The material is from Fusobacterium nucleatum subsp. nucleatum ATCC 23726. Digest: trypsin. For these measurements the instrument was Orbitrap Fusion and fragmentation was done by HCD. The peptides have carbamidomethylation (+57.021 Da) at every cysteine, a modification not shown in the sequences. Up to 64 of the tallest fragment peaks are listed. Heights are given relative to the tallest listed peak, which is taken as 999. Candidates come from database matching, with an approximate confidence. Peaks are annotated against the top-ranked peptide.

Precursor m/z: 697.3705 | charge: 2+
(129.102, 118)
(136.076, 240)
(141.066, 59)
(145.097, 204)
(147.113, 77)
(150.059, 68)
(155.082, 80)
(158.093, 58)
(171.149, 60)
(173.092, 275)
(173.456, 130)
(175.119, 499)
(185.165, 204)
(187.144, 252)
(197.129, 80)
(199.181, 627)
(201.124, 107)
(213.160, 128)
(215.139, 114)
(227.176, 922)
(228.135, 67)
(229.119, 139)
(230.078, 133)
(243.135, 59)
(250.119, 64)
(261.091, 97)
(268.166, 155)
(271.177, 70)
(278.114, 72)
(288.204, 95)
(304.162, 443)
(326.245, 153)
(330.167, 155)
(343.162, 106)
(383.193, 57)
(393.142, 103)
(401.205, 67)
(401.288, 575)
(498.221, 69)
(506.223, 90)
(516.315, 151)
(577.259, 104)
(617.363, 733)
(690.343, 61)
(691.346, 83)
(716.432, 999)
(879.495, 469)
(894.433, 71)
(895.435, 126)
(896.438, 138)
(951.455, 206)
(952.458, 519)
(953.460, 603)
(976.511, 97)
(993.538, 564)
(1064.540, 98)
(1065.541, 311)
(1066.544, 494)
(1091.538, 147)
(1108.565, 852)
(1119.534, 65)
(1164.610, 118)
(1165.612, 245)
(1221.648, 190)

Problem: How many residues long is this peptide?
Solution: Peptide length = 12 residues.

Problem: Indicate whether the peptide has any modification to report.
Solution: Yes. To report: deamidation on N4.

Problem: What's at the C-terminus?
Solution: Arginine, written R.

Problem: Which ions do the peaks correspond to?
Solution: 175.119 is y1 +R; 288.204 is y2 +L; 401.288 is y3 +L; 516.315 is y4 +D; 617.363 is y5 +T; 716.432 is y6 +V; 879.495 is y7 +Y; 993.538 is y8 +N; 1108.565 is y9 +N[Deamidated]; 1221.648 is y10 +I; 173.092 is b2 +AT; 401.205 is b4 +IN[Deamidated]; 158.093 is y1-NH3; 271.177 is y2-NH3; 976.511 is y8-NH3; 1091.538 is y9-NH3; 155.082 is b2-H2O; 268.166 is b3-H2O; 383.193 is b4-H2O; 498.221 is b5-NH3; 145.097 is a2; 187.144 is int(TI-CO); 197.129 is int(TI-H2O); 199.181 is int(LL-CO); 201.124 is int(VT); 215.139 is int(TI); 227.176 is int(LL); 229.119 is int(IN[Deamidated]); 230.078 is int(N[Deamidated]N); 250.119 is int(NY-CO); 278.114 is int(NY); 330.167 is int(TIN[Deamidated]); 343.162 is int(IN[Deamidated]N); 393.142 is int(N[Deamidated]NY); 506.223 is int(IN[Deamidated]NY); 136.076 is imm. Y

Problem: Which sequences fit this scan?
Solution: ATIN[Deamidated]NYVTDLLR (confidence 0.99)

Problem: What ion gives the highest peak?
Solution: What appears at m/z 716.432 is y6, namely the last 6 residues (VTDLLR), charge 1+.

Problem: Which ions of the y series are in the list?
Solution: y1, y2, y3, y4, y5, y6, y7, y8, y9 and y10.

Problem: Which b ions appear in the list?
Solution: b2 and b4.

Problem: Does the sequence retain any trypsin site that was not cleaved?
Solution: Zero.